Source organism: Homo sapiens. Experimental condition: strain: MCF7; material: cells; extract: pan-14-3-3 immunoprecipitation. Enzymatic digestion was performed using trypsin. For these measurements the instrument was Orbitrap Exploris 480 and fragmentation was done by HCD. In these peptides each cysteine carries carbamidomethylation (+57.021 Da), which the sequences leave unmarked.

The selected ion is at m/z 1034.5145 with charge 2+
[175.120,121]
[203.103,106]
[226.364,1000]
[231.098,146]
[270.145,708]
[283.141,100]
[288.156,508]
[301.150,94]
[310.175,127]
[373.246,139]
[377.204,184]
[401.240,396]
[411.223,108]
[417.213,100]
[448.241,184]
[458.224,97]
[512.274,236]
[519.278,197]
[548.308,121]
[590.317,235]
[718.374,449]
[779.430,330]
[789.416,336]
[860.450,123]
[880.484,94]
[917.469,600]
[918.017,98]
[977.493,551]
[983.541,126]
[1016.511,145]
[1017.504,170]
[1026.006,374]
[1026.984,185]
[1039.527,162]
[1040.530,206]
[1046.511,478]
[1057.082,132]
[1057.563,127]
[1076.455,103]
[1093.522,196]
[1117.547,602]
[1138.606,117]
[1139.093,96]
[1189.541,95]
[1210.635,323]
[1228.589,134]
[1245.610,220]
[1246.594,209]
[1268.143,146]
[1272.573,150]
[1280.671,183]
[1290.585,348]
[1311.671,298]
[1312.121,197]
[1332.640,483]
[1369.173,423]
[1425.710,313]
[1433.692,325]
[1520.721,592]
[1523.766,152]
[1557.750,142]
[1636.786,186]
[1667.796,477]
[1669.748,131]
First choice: SSLIFSTSQAEGAAGAAAATEK
Confidence in the match: 99%
Other contenders: none in contention
Formula: C87H142N24O34
Calculated mass: 2067.0120 Da
Precursor error: +1.2 ppm
Intensity explained: 50%
Cleavages seen: 16 of 21
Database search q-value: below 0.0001
Protein: Protein FAM83H (FAM83H, Q6ZRV2)
Residues: 684-705
Organism: Homo sapiens
Observed mass: 2067.014 Da
Stretches of unproven order: S1-L3, G15-A16, T20-K22
Fragment ions:
[175.120,121] ?
[203.103,106] internal-TE-CO
[226.364,1000] ?
[231.098,146] internal-TE
[270.145,708] b3-H2O
[283.141,100] ?
[288.156,508] b3
[301.150,94] ?
[310.175,127] ?
[373.246,139] a4
[377.204,184] y3
[401.240,396] b4
[411.223,108] ?
[417.213,100] ?
[448.241,184] y4
[458.224,97] ?
[512.274,236] ?
[519.278,197] y5
[548.308,121] b5
[590.317,235] y6
[718.374,449] y8
[779.430,330] ?
[789.416,336] y9
[860.450,123] y10
[880.484,94] ?
[917.469,600] y11
[918.017,98] ?
[977.493,551] ?
[983.541,126] ?
[1016.511,145] ?
[1017.504,170] ?
[1026.006,374] p-NH3^2
[1026.984,185] ?
[1039.527,162] ?
[1040.530,206] ?
[1046.511,478] y12
[1057.082,132] ?
[1057.563,127] ?
[1076.455,103] ?
[1093.522,196] ?
[1117.547,602] y13
[1138.606,117] ?
[1139.093,96] ?
[1189.541,95] ?
[1210.635,323] ?
[1228.589,134] y14-NH3
[1245.610,220] y14
[1246.594,209] ?
[1268.143,146] ?
[1272.573,150] ?
[1280.671,183] ?
[1290.585,348] ?
[1311.671,298] ?
[1312.121,197] ?
[1332.640,483] y15
[1369.173,423] ?
[1425.710,313] ?
[1433.692,325] y16
[1520.721,592] y17
[1523.766,152] ?
[1557.750,142] ?
[1636.786,186] ?
[1667.796,477] y18
[1669.748,131] ?